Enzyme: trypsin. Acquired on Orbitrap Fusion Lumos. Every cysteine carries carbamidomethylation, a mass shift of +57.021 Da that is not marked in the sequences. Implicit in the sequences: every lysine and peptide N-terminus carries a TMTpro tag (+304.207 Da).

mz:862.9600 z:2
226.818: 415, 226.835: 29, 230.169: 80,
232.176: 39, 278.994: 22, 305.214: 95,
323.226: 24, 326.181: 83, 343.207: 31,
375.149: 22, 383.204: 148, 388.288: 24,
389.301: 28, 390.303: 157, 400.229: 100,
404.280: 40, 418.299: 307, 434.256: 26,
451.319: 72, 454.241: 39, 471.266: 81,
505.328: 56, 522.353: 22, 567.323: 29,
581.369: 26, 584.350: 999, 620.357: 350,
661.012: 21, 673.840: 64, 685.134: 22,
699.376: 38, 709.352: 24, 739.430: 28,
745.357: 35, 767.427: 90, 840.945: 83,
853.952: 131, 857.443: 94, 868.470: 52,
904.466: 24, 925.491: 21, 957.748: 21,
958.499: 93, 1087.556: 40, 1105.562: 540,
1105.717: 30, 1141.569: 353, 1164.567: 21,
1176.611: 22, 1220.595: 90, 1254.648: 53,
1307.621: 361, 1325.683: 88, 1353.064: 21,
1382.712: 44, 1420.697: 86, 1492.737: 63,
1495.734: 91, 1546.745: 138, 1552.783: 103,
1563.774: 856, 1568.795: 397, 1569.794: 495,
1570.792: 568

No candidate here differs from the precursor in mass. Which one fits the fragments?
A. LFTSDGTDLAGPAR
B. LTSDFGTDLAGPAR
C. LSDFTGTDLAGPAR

(C)

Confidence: 0.99
Peak annotations: {"y6": 584.350, "y11": 1105.562, "y13": 1307.621, "b8": 1141.569, "b3": 620.357, "b1": 418.299, "a1": 390.303, "y4-NH3": 383.204, "parent-H2O²⁺": 853.952, "y4": 400.229, "intact tag": 305.214, "y9": 857.443, "y10": 958.499, "b4": 767.427, "y12": 1220.595, "b10": 1325.683, "y3-NH3": 326.181, "y5": 471.266, "b2": 505.328, "b9": 1254.648, "b5": 868.470, "b11": 1382.712, "y11-H2O": 1087.556, "y5-NH3": 454.241, "y7": 699.376, "y3": 343.207, "y6-NH3": 567.323, "a4": 739.430, "TGTD internal": 375.149, "b6": 925.491}